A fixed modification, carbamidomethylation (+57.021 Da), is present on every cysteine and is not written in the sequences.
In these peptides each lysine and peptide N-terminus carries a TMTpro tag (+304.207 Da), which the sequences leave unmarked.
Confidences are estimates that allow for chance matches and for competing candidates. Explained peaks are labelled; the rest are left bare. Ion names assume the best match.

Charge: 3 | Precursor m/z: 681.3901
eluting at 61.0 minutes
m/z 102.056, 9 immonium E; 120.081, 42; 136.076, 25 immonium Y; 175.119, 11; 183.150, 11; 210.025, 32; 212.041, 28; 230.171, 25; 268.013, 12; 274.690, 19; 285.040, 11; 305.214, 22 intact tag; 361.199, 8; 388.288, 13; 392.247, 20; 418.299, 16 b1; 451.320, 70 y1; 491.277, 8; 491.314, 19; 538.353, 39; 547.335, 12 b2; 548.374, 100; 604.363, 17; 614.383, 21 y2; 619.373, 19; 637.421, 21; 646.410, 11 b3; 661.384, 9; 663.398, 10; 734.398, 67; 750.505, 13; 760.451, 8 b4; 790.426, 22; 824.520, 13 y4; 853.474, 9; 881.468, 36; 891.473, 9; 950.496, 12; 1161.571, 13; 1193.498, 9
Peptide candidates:
1. IEVNGENASPLYK - 0.90
Mods: only the fixed ones
Chemical formula: C79[13C]14H150N18[15N]4O28
Theoretical neutral mass: 2041.1341 Da
Precursor mass error: +7.0 ppm
Backbone bonds with an ion: 7 of 12
Observed mass: 2041.148 Da
Order not shown by the fragments: G5-S9, P10-L11

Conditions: Origin (species): Arabidopsis thaliana. The sample: material: seedlings; medium: MS solid medium. Proteolysis: trypsin. Instrument: Q Exactive HF (fragmentation by HCD).